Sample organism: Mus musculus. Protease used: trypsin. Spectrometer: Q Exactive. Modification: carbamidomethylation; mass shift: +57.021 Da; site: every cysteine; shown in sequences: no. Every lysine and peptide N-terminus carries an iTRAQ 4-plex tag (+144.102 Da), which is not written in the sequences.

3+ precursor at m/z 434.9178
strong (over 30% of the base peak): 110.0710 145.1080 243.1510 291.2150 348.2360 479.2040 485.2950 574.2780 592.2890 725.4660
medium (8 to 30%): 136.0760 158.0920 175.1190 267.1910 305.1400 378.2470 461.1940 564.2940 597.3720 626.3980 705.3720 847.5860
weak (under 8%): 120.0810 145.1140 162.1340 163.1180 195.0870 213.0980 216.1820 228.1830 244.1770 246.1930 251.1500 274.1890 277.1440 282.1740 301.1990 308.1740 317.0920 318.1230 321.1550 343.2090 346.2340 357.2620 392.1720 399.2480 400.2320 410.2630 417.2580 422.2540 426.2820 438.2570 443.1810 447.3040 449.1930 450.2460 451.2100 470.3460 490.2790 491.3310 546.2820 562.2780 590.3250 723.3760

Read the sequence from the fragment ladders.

The precursor's neutral mass is 1301.732 Da, given m/z 434.9178 and charge 3+.

y series (read from the C-terminus; start 19.018, water plus a proton):
y1 291.2150: +272.1972 = K(+144.10)
y2 348.2360: +57.0210 = G
y3 485.2950: +137.0590 = H
Taking the last y ion from MH+ leaves 817.44 = an open gap

For the b series, read from the N-terminus and start from a proton (1.007):
b1 305.1400: +304.1327 = C(+57.02) with the terminal +144.10
b2 392.1720: +87.0320 = S
b3 479.2040: +87.0320 = S
b4 592.2890: +113.0850 = L/I
b5 705.3720: +113.0830 = L/I

Between the cleavages of b 705.3720 and y 485.2950, by the precursor mass: 113.08 = L/I

The match is the peptide CSSILLHGK. Its calculated mass is 1301.737 Da. Note that the steps do not separate L from I.

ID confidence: 0.99
Annotation: y1 (291.2150); y2 (348.2360); y3 (485.2950); y3^2 (243.1510); b1 (305.1400); b2 (392.1720); b3 (479.2040); b4 (592.2890); b5 (705.3720); y1-NH3 (274.1890); b3-H2O (461.1940); b4-H2O (574.2780); a1 (277.1440); a3 (451.2100); a4 (564.2940); HG internal (195.0870); LH internal (251.1500); LHG internal (308.1740); immonium H (110.0710); tag ion (145.1080)